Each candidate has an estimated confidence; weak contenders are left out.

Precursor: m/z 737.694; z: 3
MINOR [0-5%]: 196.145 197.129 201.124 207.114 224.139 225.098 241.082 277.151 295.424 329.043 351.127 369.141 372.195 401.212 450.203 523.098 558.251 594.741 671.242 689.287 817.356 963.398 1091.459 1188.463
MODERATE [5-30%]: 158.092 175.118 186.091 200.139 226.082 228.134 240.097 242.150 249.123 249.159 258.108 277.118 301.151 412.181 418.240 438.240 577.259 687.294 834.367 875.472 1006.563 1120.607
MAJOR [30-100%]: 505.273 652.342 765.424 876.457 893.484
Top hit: FEKGDEQEQNIQLFSGSVR (confidence 99%)
Chemical formula: C95H147N27O34; Calculated monoisotopic mass: 2210.0604 Da; Share of listed intensity explained: 83%; Cleavages seen: 12 of 18
Matched peaks: 158.092: y1-NH3+; 175.118: y1+; 200.139: int NI-CO; 228.134: int NI; 240.097: int EQ-H2O; 242.150: int IQ; 249.123: a2+; 258.108: int EQ; 277.118: b2+; 301.151: int KGD; 401.212: y4-NH3+; 418.240: y4+; 438.240: y8-H2O++; 505.273: y5+; 577.259: b5+; 594.741: b10-NH3++; 652.342: y6+; 765.424: y7+; 834.367: b7+; 875.472: y8-H2O+; 876.457: y8-NH3+; 893.484: y8+; 963.398: b8+; 1006.563: y9+; 1091.459: b9+; 1120.607: y10+

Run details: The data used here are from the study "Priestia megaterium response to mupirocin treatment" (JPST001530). The sample was taken from Priestia megaterium NBRC 15308 = ATCC 14581. The proteins had been digested by trypsin. Source instrument: Q Exactive.